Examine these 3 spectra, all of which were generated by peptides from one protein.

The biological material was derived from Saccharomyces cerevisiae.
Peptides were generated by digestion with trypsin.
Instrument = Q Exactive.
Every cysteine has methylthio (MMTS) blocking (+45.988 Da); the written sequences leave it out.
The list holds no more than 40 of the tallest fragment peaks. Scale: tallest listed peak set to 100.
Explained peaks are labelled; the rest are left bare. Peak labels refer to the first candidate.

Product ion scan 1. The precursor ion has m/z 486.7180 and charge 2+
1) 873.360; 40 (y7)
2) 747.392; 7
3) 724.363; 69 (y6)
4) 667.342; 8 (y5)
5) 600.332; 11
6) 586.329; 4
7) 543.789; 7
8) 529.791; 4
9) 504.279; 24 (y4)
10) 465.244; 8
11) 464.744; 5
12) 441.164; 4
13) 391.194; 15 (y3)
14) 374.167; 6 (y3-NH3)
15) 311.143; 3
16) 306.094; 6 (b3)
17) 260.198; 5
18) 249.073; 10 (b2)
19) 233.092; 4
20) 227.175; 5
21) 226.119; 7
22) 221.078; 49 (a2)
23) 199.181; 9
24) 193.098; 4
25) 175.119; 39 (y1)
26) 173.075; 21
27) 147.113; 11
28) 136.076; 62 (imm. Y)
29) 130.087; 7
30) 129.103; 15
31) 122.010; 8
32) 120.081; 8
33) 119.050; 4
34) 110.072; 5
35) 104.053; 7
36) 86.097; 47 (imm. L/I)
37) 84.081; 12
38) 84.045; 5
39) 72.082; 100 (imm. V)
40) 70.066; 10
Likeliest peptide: VCGYITDR - very strong, 99%

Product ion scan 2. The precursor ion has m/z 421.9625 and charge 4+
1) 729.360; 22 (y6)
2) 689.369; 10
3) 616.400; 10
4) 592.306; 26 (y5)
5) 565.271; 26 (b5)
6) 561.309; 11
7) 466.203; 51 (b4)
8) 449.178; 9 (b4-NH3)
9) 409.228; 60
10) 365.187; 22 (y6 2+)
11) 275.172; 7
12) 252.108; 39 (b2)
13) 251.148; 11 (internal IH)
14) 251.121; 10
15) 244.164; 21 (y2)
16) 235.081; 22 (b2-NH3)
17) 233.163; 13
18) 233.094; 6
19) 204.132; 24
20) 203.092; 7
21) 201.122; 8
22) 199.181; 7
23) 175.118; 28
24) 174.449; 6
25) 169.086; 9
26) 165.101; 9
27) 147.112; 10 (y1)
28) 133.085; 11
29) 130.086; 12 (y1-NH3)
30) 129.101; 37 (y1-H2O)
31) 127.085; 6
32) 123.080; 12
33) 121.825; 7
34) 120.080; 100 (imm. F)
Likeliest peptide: NHVDVMFIHSNFPK - very strong, 99%

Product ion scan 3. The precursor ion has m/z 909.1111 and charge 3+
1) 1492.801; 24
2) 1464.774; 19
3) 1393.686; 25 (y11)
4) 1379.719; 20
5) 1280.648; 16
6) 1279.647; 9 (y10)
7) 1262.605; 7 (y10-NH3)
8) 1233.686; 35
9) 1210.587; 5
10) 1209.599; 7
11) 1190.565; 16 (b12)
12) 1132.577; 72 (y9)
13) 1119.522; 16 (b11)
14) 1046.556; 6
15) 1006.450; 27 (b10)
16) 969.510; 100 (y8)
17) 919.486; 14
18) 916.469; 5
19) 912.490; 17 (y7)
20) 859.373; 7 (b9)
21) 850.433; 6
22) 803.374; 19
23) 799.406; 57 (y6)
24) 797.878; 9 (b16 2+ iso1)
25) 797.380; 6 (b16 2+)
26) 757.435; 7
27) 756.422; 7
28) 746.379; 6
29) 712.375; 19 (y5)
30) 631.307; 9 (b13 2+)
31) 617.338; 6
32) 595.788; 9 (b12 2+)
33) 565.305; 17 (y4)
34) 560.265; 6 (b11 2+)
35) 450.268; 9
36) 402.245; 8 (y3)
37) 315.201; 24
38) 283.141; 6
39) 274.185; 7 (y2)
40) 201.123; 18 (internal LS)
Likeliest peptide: AAGEGDKETFIAAANFYGLSFYQVR - very strong, 99%

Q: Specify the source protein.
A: Alpha-1,2-mannosyltransferase MNN2 (MNN2, P38069).

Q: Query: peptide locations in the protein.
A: AAGEGDKETFIAAANFYGLSFYQVR (393-417), NHVDVMFIHSNFPK (493-506), VCGYITDR (575-582).

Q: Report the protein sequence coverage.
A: The protein has 597 residues and they cover 47 of them (8%).